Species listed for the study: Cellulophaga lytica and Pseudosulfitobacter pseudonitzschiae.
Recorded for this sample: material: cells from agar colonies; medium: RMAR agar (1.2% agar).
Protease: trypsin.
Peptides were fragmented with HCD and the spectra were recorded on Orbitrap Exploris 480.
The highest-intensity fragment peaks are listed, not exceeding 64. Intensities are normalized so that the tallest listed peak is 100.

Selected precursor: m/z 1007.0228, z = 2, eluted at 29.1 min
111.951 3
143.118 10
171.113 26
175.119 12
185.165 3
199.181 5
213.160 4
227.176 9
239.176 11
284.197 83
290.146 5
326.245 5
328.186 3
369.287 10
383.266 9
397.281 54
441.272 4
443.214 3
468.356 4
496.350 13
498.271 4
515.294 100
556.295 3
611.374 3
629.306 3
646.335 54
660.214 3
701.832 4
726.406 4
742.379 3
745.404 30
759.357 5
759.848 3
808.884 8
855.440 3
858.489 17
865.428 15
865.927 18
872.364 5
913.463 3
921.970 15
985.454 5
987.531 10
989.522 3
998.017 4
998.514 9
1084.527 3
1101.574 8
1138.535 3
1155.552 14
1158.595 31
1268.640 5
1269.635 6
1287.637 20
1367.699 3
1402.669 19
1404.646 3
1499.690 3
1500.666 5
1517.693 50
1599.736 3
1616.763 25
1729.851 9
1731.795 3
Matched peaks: 175.12 y1 +R, 290.15 y2 +D, 515.29 y4 +PK, 646.34 y5 +M, 745.40 y6 +V, 858.49 y7 +I, 987.53 y8 +E, 1101.57 y9 +N, 1158.60 y10 +G, 1287.64 y11 +E, 1402.67 y12 +D, 701.83 y12^2+, 1517.69 y13 +D, 759.36 y13^2+, 1616.76 y14 +V, 808.88 y14^2+, 1729.85 y15 +L, 865.43 y15^2+, 921.97 y16^2+ +I, 171.11 b2 +AV, 284.20 b3 +I, 397.28 b4 +L, 496.35 b5 +V, 611.37 b6 +D, 726.41 b7 +D, 855.44 b8 +E, 1155.55 b11 +GNE, 1268.64 b12 +I, 1367.70 b13 +V, 498.27 y4-NH3, 629.31 y5-NH3, 1269.64 y11-H2O, 1499.69 y13-H2O, 1500.67 y13-NH3, 1599.74 y14-NH3, 913.46 y16-NH3^2+, 1138.54 b11-NH3, 143.12 a2, 369.29 a4, 468.36 a5, 998.02 p-H2O^2+, 998.51 p-NH3^2+, 185.17 internal-VI-CO, 199.18 internal-IL-CO, 213.16 internal-VI, 227.18 internal-IL, 326.25 internal-VIL, 328.19 internal-LVD, 441.27 internal-ILVD, 443.21 internal-LVDD, 865.93 y15^2+ isotope
Likeliest peptide: AVILVDDEGNEIVMPKDR
How sure: 99%
Formula: C86H145N23O30S
Explained intensity: 93%
Bond coverage: 15 of 17
Protein: Transcription termination/antitermination protein NusA (nusA, F0RCH8)
Protein positions: 152-169
Measured neutral mass: 2012.031 Da